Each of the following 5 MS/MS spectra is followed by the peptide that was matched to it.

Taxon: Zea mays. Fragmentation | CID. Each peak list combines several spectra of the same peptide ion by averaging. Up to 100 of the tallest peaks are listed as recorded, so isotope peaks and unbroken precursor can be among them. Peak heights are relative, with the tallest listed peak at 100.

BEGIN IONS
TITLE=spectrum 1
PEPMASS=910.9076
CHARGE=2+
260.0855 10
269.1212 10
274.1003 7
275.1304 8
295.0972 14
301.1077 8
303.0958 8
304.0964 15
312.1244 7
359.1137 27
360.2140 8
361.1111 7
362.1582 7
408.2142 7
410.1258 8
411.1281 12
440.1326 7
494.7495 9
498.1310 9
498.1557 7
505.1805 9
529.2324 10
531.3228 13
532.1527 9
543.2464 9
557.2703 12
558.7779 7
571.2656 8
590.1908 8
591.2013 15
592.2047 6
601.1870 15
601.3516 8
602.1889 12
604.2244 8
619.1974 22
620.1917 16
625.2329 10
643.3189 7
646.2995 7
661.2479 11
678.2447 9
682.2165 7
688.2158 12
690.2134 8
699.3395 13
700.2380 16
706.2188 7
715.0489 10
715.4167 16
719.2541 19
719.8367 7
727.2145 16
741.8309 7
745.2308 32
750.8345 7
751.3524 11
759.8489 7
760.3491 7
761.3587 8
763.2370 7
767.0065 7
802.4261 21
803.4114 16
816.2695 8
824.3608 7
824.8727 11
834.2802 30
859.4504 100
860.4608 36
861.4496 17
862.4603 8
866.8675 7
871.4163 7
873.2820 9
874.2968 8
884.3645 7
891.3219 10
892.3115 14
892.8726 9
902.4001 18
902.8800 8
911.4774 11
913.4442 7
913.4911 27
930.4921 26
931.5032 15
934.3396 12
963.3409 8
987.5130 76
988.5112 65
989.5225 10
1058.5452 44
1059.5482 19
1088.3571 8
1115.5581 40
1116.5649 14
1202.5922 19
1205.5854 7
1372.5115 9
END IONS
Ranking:
#1 (ac)-MEGGDSSGAGAGSGGAVAAAAK (99%)
Calculated monoisotopic mass: 1819.8007 Da; Explained intensity: 64%; Backbone bonds with an ion: 13 of 21
Identified fragments: 260.0855 [int. GDS]; 303.0958 [b(2)]; 359.1137 [int. EGGD]; 360.2140 [y(4)]; 532.1527 [b(5)]; 591.2013 [a(6)]; 592.2047 [a(6)+i]; 601.1870 [b(6)-18]; 601.3516 [y(7)]; 619.1974 [b(6)]; 620.1917 [b(6)+i]; 688.2158 [b(7)-18]; 706.2188 [b(7)]; 715.4167 [y(9)]; 745.2308 [b(8)-18]; 750.8345 [y(20)-18(2+)]; 751.3524 [y(20)-17(2+)]; 759.8489 [y(20)(2+)]; 760.3491 [y(20)(2+)+i]; 763.2370 [b(8)]; 802.4261 [y(10)]; 816.2695 [b(9)-18]; 824.3608 [y(21)(2+)]; 824.8727 [y(21)(2+)+i]; 834.2802 [b(9)]; 859.4504 [y(11)]; 860.4608 [y(11)+i]; 861.4496 [y(11)+2i]; 862.4603 [y(11)+3i]; 873.2820 [b(10)-18]; 874.2968 [b(10)-18+i]; 891.3219 [b(10)]; 902.4001 [prec-17(2+)]; 913.4911 [y(12)-17]; 930.4921 [y(12)]; 931.5032 [y(12)+i]; 987.5130 [y(13)]; 988.5112 [y(13)+i]; 989.5225 [y(13)+2i]; 1058.5452 [y(14)]; 1059.5482 [y(14)+i]; 1088.3571 [b(13)-18]; 1115.5581 [y(15)]; 1116.5649 [y(15)+i]; 1202.5922 [y(16)]; 1372.5115 [b(17)-18]

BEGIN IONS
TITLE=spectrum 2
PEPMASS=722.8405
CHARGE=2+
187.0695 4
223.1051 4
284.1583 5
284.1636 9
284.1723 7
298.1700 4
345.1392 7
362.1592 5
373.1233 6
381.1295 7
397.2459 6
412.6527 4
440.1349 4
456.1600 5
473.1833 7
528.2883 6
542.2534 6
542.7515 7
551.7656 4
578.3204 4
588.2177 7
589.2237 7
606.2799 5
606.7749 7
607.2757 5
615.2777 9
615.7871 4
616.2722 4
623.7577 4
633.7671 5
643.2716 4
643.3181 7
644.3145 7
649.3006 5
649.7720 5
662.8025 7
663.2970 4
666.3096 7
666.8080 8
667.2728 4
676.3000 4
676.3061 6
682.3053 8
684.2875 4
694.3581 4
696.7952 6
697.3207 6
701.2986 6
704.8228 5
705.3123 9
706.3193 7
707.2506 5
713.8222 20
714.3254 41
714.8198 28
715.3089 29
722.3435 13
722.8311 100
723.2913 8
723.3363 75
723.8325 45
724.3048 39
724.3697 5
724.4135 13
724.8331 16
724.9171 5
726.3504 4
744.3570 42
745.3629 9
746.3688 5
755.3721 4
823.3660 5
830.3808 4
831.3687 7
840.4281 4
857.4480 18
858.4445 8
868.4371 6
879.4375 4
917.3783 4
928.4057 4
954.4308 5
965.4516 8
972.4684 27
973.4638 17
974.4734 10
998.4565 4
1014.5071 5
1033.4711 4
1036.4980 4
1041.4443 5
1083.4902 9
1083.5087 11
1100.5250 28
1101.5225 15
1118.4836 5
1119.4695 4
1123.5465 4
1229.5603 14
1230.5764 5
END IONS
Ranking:
#1 NTEQDLTDMIHK (99%)
Calculated monoisotopic mass: 1443.6664 Da; Explained intensity: 62%; Backbone bonds with an ion: 10 of 11
Identified fragments: 284.1723 [y(2)]; 345.1392 [b(3)]; 397.2459 [y(3)]; 456.1600 [b(4)-17]; 473.1833 [b(4)]; 528.2883 [y(4)]; 542.2534 [y(9)-17(2+)]; 542.7515 [y(9)-17(2+)+i]; 588.2177 [b(5)]; 606.2799 [y(10)-18(2+)]; 606.7749 [y(10)-17(2+)]; 607.2757 [y(10)-17(2+)+i]; 615.2777 [y(10)(2+)]; 615.7871 [y(10)(2+)+i]; 643.3181 [y(5)]; 649.7720 [b(11)(2+)]; 684.2875 [b(6)-17]; 701.2986 [b(6)]; 713.8222 [prec-18(2+)]; 714.3254 [prec-17(2+)]; 714.8198 [prec-17(2+)+i]; 722.8311 [prec(2+)]; 723.3363 [prec(2+)+i]; 723.8325 [prec(2+)+2i]; 726.3504 [y(6)-18]; 744.3570 [y(6)]; 745.3629 [y(6)+i]; 746.3688 [y(6)+2i]; 840.4281 [y(7)-17]; 857.4480 [y(7)]; 858.4445 [y(7)+i]; 917.3783 [b(8)]; 954.4308 [y(8)-18]; 972.4684 [y(8)]; 973.4638 [y(8)+i]; 974.4734 [y(8)+2i]; 1083.5087 [y(9)-17]; 1100.5250 [y(9)]; 1101.5225 [y(9)+i]; 1229.5603 [y(10)]; 1230.5764 [y(10)+i]

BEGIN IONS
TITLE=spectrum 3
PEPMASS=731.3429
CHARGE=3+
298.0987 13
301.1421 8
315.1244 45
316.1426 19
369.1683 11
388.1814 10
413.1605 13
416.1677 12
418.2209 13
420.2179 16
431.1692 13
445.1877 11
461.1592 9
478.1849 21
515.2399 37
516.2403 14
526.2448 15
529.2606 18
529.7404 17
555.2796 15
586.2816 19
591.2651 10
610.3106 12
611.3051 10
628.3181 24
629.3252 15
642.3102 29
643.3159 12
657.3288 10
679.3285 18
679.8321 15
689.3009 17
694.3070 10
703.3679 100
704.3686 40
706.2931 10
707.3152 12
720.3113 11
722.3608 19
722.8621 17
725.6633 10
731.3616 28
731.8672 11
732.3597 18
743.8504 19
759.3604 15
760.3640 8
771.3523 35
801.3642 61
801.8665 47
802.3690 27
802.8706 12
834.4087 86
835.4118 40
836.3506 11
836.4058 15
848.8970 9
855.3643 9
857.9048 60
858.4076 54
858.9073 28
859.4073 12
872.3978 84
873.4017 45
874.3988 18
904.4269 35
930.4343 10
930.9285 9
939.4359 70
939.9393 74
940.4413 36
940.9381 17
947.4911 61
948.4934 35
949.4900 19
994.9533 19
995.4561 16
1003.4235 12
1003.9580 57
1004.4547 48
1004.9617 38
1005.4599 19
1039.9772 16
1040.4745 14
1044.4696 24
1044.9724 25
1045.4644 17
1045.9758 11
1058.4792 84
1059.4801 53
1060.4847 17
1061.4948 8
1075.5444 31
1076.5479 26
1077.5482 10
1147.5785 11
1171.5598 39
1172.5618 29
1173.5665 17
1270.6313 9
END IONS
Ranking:
#1 NAEYLDESVLWTESHDVGK (99%)
Calculated monoisotopic mass: 2191.0069 Da; Explained intensity: 58%; Backbone bonds with an ion: 14 of 18
Identified fragments: 298.0987 [b(3)-17]; 315.1244 [b(3)]; 316.1426 [int. ESV]; 418.2209 [y(4)]; 431.1692 [int. DESV]; 445.1877 [int. LDES]; 461.1592 [b(4)-17]; 478.1849 [b(4)]; 529.7404 [y(9)(2+)]; 555.2796 [y(5)]; 586.2816 [y(10)(2+)]; 591.2651 [b(5)]; 642.3102 [y(6)]; 643.3159 [y(6)+i]; 679.3285 [y(12)(2+)]; 679.8321 [y(12)(2+)+i]; 706.2931 [b(6)]; 725.6633 [prec-17(3+)]; 743.8504 [y(13)(2+)]; 771.3523 [y(7)]; 801.3642 [y(14)(2+)]; 801.8665 [y(14)(2+)+i]; 802.3690 [y(14)(2+)+2i]; 802.8706 [y(14)(2+)+3i]; 848.8970 [y(15)-18(2+)]; 855.3643 [y(8)-17]; 857.9048 [y(15)(2+)]; 858.4076 [y(15)(2+)+i]; 858.9073 [y(15)(2+)+2i]; 859.4073 [y(15)(2+)+3i]; 872.3978 [y(8)]; 873.4017 [y(8)+i]; 874.3988 [y(8)+2i]; 930.4343 [y(16)-18(2+)]; 930.9285 [y(16)-18(2+)+i]; 939.4359 [y(16)(2+)]; 939.9393 [y(16)(2+)+i]; 940.4413 [y(16)(2+)+2i]; 940.9381 [y(16)(2+)+3i]; 1003.4235 [b(9)-18]; 1003.9580 [y(17)(2+)]; 1004.4547 [y(17)(2+)+i]; 1004.9617 [y(17)(2+)+2i]; 1005.4599 [y(17)(2+)+3i]; 1058.4792 [y(9)]; 1059.4801 [y(9)+i]; 1060.4847 [y(9)+2i]; 1061.4948 [y(9)+3i]; 1171.5598 [y(10)]; 1172.5618 [y(10)+i]; 1173.5665 [y(10)+2i]; 1270.6313 [y(11)]

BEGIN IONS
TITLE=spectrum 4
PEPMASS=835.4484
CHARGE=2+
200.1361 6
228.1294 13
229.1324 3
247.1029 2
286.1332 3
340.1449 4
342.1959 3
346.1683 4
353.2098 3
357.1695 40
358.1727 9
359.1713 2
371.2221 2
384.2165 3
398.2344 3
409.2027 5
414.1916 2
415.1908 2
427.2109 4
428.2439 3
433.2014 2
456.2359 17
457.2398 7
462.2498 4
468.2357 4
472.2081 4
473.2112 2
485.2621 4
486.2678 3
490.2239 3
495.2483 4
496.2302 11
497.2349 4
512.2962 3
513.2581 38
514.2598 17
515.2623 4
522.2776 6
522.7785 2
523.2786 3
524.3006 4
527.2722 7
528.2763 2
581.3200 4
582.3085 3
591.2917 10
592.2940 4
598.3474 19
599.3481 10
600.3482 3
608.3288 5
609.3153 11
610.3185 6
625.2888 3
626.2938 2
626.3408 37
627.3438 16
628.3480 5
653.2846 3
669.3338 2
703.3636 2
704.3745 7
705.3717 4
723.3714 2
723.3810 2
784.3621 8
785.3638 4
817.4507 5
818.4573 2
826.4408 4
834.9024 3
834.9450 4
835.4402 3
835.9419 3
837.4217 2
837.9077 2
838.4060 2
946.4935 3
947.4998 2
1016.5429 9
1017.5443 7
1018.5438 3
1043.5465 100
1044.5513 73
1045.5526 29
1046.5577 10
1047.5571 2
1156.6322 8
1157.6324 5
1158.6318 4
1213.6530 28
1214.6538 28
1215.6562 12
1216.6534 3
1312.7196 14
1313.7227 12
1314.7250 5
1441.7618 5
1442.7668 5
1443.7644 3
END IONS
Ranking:
#1 N(deam)LEVGIPELLESDIK (99%)
Calculated monoisotopic mass: 1668.8822 Da; Explained intensity: 54%; Backbone bonds with an ion: 10 of 14
Identified fragments: 286.1332 [int. EVG]; 340.1449 [b(3)-18]; 342.1959 [int. LEV]; 462.2498 [y(4)]; 485.2621 [int. ELLE]; 486.2678 [int. ELLE+i]; 496.2302 [b(5)-18]; 497.2349 [b(5)-18+i]; 522.2776 [y(9)(2+)]; 522.7785 [y(9)(2+)+i]; 523.2786 [y(9)(2+)+2i]; 582.3085 [int. PELLE]; 591.2917 [y(5)]; 592.2940 [y(5)+i]; 609.3153 [b(6)-18]; 610.3185 [b(6)-18+i]; 669.3338 [int. PELLES]; 704.3745 [y(6)]; 705.3717 [y(6)+i]; 817.4507 [y(7)]; 818.4573 [y(7)+i]; 826.4408 [prec-18(2+)]; 835.4402 [prec(2+)]; 835.9419 [prec(2+)+i]; 946.4935 [y(8)]; 947.4998 [y(8)+i]; 1043.5465 [y(9)]; 1044.5513 [y(9)+i]; 1045.5526 [y(9)+2i]; 1046.5577 [y(9)+3i]; 1156.6322 [y(10)]; 1157.6324 [y(10)+i]; 1158.6318 [y(10)+2i]; 1213.6530 [y(11)]; 1214.6538 [y(11)+i]; 1215.6562 [y(11)+2i]; 1216.6534 [y(11)+3i]; 1312.7196 [y(12)]; 1313.7227 [y(12)+i]; 1314.7250 [y(12)+2i]; 1441.7618 [y(13)]; 1442.7668 [y(13)+i]; 1443.7644 [y(13)+2i]

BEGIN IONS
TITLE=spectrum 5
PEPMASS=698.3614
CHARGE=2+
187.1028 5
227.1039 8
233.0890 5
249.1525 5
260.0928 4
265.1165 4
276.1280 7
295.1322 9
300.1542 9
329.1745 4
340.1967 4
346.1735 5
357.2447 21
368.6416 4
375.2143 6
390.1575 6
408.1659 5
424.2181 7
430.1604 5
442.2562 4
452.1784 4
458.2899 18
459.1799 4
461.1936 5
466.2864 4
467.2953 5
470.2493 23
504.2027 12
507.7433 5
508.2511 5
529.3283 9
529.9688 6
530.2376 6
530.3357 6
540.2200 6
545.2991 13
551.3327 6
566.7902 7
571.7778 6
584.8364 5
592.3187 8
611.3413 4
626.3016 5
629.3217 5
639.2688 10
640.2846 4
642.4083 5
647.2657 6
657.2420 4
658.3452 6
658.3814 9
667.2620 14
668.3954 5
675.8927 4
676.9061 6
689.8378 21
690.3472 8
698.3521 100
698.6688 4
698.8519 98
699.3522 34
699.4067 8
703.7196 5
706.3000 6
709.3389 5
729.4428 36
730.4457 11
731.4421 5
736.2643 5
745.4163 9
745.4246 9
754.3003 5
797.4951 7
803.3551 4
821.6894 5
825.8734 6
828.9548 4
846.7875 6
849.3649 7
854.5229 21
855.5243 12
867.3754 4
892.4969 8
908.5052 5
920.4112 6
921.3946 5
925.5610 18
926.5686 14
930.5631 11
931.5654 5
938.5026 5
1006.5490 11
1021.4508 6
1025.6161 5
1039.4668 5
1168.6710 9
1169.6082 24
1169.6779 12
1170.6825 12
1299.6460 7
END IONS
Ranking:
#1 PEYNYSIATPLK (99%)
Calculated monoisotopic mass: 1394.7082 Da; Explained intensity: 51%; Backbone bonds with an ion: 8 of 11
Identified fragments: 227.1039 [b(2)]; 357.2447 [y(3)]; 390.1575 [b(3)]; 458.2899 [y(4)]; 504.2027 [b(4)]; 529.3283 [y(5)]; 530.3357 [y(5)+i]; 639.2688 [a(5)]; 642.4083 [y(6)]; 667.2620 [b(5)]; 689.8378 [prec-17(2+)]; 690.3472 [prec-17(2+)+i]; 698.3521 [prec(2+)]; 698.8519 [prec(2+)+i]; 699.3522 [prec(2+)+2i]; 729.4428 [y(7)]; 730.4457 [y(7)+i]; 731.4421 [y(7)+2i]; 754.3003 [b(6)]; 849.3649 [b(7)-18]; 867.3754 [b(7)]; 892.4969 [y(8)]; 920.4112 [b(8)-18]; 921.3946 [b(8)-17]; 1006.5490 [y(9)]; 1021.4508 [b(9)-18]; 1039.4668 [b(9)]; 1169.6082 [y(10)]